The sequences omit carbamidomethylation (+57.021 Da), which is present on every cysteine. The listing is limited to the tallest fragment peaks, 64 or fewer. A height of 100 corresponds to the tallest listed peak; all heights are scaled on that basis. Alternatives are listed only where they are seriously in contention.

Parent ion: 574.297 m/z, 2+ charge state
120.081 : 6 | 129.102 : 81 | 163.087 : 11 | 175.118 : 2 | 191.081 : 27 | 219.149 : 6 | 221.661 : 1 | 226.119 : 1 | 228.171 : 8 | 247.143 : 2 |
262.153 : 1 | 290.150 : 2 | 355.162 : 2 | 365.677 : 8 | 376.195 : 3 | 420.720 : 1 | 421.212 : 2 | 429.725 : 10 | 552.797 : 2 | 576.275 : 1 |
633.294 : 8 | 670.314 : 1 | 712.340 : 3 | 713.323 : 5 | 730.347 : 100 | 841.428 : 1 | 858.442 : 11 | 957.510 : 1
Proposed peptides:
1) [Carbamyl]-FVKPGAENSR - 0.99
Modified residues: carbamylation on the N-terminus
Calculated mass: 1146.5782 Da
Intensity explained: 69%
From protein: Sterol carrier protein 2 (SCP2, P22307)
Location: 24-33
Stretches of unproven order: A6-E7
Peaks accounted for:
m/z 120.081: imm(F)
m/z 163.087: a1
m/z 175.118: y1
m/z 191.081: b1
m/z 226.119: int. PGA
m/z 228.171: int. VK
m/z 262.153: y2
m/z 290.150: b2
m/z 355.162: int. PGAE
m/z 365.677: y7^2
m/z 376.195: y3
m/z 420.720: y8-H2O^2
m/z 421.212: y8-NH3^2
m/z 429.725: y8^2
m/z 576.275: y5
m/z 633.294: y6
m/z 712.340: y7-H2O
m/z 713.323: y7-NH3
m/z 730.347: y7
m/z 858.442: y8
m/z 957.510: y9

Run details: Organism(s): Homo sapiens. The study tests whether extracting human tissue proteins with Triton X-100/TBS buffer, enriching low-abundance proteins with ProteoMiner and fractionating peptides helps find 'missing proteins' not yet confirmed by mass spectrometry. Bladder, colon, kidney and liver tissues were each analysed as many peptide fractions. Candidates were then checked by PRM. Sample conditions: material: liver tissue; method: LC-MS/MS, Q Exactive HF. Cleaved with trypsin. MS/MS fragmentation: HCD.